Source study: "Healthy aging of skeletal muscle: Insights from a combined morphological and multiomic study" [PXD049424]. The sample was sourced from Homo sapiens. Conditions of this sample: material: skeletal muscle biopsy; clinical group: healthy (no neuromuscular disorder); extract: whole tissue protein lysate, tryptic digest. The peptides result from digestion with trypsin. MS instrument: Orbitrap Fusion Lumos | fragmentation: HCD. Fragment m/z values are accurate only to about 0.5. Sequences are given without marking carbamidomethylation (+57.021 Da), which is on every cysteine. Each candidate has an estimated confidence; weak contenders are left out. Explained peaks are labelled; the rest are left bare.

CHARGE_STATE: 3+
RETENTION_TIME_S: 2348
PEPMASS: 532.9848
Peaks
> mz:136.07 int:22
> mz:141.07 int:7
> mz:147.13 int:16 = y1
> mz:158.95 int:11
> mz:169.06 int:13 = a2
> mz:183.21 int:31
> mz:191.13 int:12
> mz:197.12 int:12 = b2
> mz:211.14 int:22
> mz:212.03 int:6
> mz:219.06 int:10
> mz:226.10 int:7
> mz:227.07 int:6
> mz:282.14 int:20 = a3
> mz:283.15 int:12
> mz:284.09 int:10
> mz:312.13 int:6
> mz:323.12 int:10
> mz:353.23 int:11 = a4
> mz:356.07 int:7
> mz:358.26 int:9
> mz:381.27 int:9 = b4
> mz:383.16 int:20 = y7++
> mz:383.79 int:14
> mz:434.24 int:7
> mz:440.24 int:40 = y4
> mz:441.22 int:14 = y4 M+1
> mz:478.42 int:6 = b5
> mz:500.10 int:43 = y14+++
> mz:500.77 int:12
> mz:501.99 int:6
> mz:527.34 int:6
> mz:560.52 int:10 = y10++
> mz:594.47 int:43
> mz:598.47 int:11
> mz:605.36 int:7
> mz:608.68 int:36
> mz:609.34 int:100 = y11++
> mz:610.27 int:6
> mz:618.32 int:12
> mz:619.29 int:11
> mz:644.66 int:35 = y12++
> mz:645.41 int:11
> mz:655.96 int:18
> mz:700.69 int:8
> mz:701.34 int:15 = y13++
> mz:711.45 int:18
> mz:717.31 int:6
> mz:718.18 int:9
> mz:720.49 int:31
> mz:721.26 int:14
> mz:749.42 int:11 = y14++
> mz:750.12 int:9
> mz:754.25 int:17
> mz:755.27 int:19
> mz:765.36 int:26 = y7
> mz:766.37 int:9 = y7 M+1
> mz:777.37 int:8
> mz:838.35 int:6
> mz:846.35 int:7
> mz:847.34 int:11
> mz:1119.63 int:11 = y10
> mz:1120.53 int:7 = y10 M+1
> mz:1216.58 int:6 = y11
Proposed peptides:
1. VPLAPPKEPEVPPVK: 0.99
Elemental formula: C76H125N17O20
Calculated monoisotopic mass: 1595.9287 Da
Error: +2.4 ppm
Explained intensity: 44%
Protein: Isoform 12 of Titin (TTN, Q8WZ42-12)
Stretches of unproven order: P6-E8, P9-V11, P12-V14